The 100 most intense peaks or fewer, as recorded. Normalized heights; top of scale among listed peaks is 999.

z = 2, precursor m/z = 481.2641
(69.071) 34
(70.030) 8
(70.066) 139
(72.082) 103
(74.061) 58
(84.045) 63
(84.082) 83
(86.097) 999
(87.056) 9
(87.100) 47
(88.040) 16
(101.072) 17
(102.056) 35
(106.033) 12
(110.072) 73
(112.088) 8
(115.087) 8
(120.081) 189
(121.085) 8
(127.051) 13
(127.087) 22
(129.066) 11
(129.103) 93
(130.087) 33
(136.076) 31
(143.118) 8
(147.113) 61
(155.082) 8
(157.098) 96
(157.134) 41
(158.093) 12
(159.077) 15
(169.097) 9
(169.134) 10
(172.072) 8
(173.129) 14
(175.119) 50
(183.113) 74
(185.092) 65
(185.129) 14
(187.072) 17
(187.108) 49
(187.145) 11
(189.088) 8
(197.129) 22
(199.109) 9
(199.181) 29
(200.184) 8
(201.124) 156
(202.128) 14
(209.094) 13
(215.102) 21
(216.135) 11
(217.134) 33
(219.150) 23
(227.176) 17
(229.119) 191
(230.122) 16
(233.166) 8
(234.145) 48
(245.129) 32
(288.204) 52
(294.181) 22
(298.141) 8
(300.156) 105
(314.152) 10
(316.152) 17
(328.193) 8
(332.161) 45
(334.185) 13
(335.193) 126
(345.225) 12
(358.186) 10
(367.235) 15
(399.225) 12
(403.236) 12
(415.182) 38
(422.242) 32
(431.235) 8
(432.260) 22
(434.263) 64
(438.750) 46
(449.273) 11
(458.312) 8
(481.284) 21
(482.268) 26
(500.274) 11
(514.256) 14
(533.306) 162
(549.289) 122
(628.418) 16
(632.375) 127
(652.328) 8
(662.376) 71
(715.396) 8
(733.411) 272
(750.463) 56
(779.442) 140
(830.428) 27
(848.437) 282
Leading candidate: IDALDVTSK
Posterior probability: 99%
Species: Enterobacter cloacae
Precursor neutral mass: 960.514 Da
Residues whose order the peaks leave open: none
Fragment assignments: 72.082 immonium V | 74.061 immonium T | 84.082 immonium K-NH3 | 86.097 immonium L/I | 87.100 immonium L/I isotope | 88.040 immonium D | 129.103 y1-H2O | 130.087 y1-NH3 | 147.113 y1 | 157.134 int AL-CO | 159.077 int DA-CO | 185.129 int AL | 187.072 int DA | 187.108 int DV-CO | 189.088 int TS | 201.124 a2 | 202.128 a2 isotope | 215.102 int DV | 216.135 y2-H2O | 229.119 b2 | 230.122 b2 isotope | 234.145 y2 | 298.141 int DVT-H2O | 300.156 b3 | 316.152 int DVT | 335.193 y3 | 399.225 int ALDV | 415.182 int DALD | 434.263 y4 | 549.289 y5 | 662.376 y6 | 715.396 y7-H2O | 733.411 y7 | 830.428 y8-H2O | 848.437 y8

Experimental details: Sample species: Enterobacter cloacae. Recorded for this sample: strain: ATCC 23355; material: cell lysate; extract: streptavidin enrichment of click-labelled proteins. The protease used was trypsin. Instrument for these spectra: Q Exactive Plus. Fragment m/z values are singly charged equivalents where a charge could be assigned, and as recorded otherwise.